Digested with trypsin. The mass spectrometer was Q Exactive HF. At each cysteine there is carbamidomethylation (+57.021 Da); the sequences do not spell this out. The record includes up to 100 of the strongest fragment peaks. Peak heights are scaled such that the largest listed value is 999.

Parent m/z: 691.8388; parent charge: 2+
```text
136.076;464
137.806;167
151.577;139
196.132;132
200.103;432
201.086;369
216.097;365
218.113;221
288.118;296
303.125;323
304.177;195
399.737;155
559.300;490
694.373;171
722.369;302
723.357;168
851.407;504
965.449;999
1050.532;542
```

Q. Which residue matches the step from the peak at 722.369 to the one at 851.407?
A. Observed 129.038, residue mass 129.043, matched to glutamate (E).

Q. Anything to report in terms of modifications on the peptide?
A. No, none.

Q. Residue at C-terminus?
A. That is alanine (A).

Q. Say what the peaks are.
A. imm Y (136.076), y2-18 (200.103), y2-17 (201.086), int SQ (216.097), y2 (218.113), y3-17 (288.118), b2 (304.177), b5 (559.300), a6 (694.373), b6 (722.369), b7 (851.407), b8 (965.449)

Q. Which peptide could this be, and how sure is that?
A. RFPSAYENLSQA [99%]

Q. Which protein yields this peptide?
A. 60S ribosomal protein L10 (AFUA_2G09210, Q4X1P8), residues 212 to 223.

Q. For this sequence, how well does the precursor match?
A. The error is +0.3 ppm relative to the theoretical m/z of 691.8386.

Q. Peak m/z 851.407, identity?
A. The peak at m/z 851.407 is assigned to b7, which represents the first 7 residues (RFPSAYE), charge 1+.

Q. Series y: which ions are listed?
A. y2.